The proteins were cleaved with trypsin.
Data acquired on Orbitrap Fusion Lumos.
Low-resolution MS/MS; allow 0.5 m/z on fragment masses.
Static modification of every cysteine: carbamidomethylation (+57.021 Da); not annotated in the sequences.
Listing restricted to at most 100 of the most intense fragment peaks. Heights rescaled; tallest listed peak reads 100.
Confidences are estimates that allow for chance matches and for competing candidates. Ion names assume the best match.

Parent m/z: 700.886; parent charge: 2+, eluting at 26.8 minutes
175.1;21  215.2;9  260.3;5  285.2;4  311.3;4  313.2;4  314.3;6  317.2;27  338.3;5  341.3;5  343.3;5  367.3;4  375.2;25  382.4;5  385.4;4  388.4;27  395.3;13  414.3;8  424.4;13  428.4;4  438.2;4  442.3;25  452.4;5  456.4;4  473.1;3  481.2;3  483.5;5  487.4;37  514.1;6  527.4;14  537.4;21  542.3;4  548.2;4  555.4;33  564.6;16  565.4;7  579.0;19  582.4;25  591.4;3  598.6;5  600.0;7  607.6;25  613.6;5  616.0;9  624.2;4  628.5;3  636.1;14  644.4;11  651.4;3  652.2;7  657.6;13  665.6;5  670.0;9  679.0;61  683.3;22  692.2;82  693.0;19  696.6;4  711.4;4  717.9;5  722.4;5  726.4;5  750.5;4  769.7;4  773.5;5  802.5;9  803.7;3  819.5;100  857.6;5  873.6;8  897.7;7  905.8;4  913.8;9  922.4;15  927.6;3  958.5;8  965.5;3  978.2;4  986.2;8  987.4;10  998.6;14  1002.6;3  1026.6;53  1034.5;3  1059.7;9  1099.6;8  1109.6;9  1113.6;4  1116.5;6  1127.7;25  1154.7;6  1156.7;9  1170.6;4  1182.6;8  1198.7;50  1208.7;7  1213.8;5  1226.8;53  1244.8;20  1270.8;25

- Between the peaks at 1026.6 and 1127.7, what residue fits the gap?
  The observed gap, 101.1, agrees with the residue mass of threonine (T), 101.0.

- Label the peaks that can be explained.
  y1 (175.1), y3 (375.2), y5 (651.4), y7 (819.5), y11++ (616.0), y12++ (644.4), b6 (582.4), b8 (750.5), b10 (1026.6), b11 (1127.7), b12 (1226.8), y7-NH3 (802.5), y9-NH3 (1059.7), y10-NH3 (1156.7), b11-H2O (1109.6), b11-H2O++ (555.4), b12-H2O (1208.7), a10 (998.6), a12 (1198.7), precursor-H2O++ (692.2)

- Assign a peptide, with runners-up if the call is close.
  1) IGGPTRPAFETVR (confidence 99%)

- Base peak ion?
  m/z 819.5 is identified as y7, representing the last 7 residues (PAFETVR), charge 1+.

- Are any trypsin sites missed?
  Zero.